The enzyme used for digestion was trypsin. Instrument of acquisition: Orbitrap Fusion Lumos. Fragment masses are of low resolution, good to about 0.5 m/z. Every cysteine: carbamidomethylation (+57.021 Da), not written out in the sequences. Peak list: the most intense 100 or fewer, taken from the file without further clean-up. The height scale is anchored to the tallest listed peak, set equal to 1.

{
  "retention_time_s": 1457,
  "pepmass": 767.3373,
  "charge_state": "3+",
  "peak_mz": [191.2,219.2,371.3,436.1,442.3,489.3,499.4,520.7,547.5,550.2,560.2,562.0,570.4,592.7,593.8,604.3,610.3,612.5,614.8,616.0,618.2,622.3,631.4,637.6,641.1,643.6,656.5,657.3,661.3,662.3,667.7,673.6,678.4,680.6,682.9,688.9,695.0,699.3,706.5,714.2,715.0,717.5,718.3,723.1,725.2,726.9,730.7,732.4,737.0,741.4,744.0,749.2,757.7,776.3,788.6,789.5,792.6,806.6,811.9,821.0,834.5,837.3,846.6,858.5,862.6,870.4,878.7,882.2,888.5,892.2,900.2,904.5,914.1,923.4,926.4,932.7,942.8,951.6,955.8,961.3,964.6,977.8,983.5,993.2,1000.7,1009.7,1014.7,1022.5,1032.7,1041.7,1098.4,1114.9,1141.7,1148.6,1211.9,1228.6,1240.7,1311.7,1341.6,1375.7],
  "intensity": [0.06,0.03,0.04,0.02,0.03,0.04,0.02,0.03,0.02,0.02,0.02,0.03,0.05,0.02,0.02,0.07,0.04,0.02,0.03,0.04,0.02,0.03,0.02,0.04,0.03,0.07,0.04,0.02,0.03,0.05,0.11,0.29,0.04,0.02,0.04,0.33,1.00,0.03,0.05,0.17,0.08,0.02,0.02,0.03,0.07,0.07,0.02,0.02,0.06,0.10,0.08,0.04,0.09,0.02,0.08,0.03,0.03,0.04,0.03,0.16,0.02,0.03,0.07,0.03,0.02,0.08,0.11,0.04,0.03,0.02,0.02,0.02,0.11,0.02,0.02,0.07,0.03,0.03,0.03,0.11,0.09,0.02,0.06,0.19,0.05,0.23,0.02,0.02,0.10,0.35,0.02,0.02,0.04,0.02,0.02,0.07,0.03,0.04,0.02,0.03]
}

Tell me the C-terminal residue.
Arginine [R].

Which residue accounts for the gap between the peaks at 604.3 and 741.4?
Here the gap is 137.1, a match for histidine (H) with its residue mass of 137.1.

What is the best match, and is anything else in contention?
AFPGTADGAHM[Oxidation]STGLEHDEQGR [secure, 99%]

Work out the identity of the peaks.
191.2,a2
219.2,b2
489.3,y4
604.3,y5
614.8,y11++
695.0,y20+++
741.4,y6
821.0,y15++
870.4,y7
878.7,y16++
914.1,y17++
964.6,y18++
983.5,y8
993.2,y19++
1022.5,y9-H2O
1032.7,y20-H2O++
1041.7,y20++
1228.6,y11
1375.7,y12

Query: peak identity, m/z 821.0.
The signal at m/z 821.0 is annotated y15++: the last 15 residues (GAHMSTGLEHDEQGR), charge 2+.

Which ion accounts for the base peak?
Ion y20+++ is the peak at m/z 695.0: the last 20 residues (PGTADGAHMSTGLEHDEQGR), charge 3+.